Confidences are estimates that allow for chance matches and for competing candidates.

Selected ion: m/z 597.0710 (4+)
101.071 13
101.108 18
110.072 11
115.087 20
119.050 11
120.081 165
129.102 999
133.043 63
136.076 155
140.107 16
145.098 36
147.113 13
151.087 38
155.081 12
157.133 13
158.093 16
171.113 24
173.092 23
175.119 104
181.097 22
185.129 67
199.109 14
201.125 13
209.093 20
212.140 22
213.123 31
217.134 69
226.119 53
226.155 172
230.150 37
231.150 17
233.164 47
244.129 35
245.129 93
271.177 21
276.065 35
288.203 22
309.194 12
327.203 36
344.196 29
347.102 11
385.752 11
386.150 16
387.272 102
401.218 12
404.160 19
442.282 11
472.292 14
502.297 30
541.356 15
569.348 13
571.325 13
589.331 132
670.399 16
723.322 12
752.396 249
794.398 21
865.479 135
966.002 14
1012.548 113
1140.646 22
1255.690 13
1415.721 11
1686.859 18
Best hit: KTPKPFVTAC(+57.02)DKFIYSDVLR (99%)
Modified residues: carbamidomethylation on C10; Formula: C110H173N27O30S; Theoretical neutral mass: 2384.2562 Da; Error: -0.6 ppm; Intensity explained: 60%; Backbone bonds with an ion: 14 of 19; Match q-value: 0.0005; Species: Cupriavidus necator; Precursor neutral mass: 2384.255 Da
Fragment annotation:
y6: 752.396
int. PK: 226.155
Imm-F: 120.081
Imm-Y: 136.076
y7: 865.479
y5: 589.331
y8: 1012.548
y1: 175.119
y3: 387.272
int. PF: 245.129
int. PF-28: 217.134
Imm-C(cam): 133.043
b2: 230.150
b3: 327.203
int. TA-28: 145.098
int. C(+57.02)D: 276.065
int. DK: 244.129
b2-17: 213.123
y4: 502.297
int. PFV: 344.196
int. TP-28: 171.113
int. TA: 173.092
y9: 1140.646
b2-18: 212.140
int. TP-18: 181.097
y2: 288.203
y2-17: 271.177
y13^2: 794.398
int. C(+57.02)DK: 404.160
a1: 101.108
y14: 1686.859
y1-17: 158.093
y16^2: 966.002
int. KPFV: 472.292
int. TP: 199.109
y5-18: 571.325
int. VT: 201.125
int. PKPFV: 569.348
int. TA-18: 155.081
b3-18: 309.194
int. AC(+57.02)D: 347.102

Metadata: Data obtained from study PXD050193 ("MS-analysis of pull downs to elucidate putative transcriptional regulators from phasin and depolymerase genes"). Derived from Cupriavidus necator H16. Sample details: strain: Re2058/pCB113 (derived from H16); material: promoter pull-down eluate from crude protein extract; medium: mineral salts medium with canola oil and urea; treatment: promoter DNA pull-down. The digesting enzyme was trypsin. Recorded on Q Exactive HF. The software merged each recognised isotope cluster into one peak at charge 1.